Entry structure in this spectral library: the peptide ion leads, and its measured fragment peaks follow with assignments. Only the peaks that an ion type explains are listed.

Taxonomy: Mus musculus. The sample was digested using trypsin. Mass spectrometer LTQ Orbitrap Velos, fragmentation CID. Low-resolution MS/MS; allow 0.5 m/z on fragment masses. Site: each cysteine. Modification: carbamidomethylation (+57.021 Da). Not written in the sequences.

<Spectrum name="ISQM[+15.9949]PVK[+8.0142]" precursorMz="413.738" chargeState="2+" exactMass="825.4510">
<mz_array>137.21 155.17 173.17 201.26 301.30 311.38 329.33 351.43 357.40 458.36 476.36 498.39 609.45 626.51 627.49 672.49 673.52 695.58 713.55 714.50</mz_array>
<intensity_array>557 912 1838 2206 517 457 315 2427 853 332 1436 2438 909 9536 1229 1906 530 1194 10000 1287</intensity_array>
<ion>"y1-H2O" "y1" "a2" "b2" "a3" "b3-H2O" "b3" "y3" "y6²⁺" "b4-H2O" "b4" "y4" "y5-NH3" "y5" "y5 M+1" "b6" "b6 M+1" "y6-H2O" "y6" "y6 M+1"</ion>
</Spectrum>
Probability correct: 98%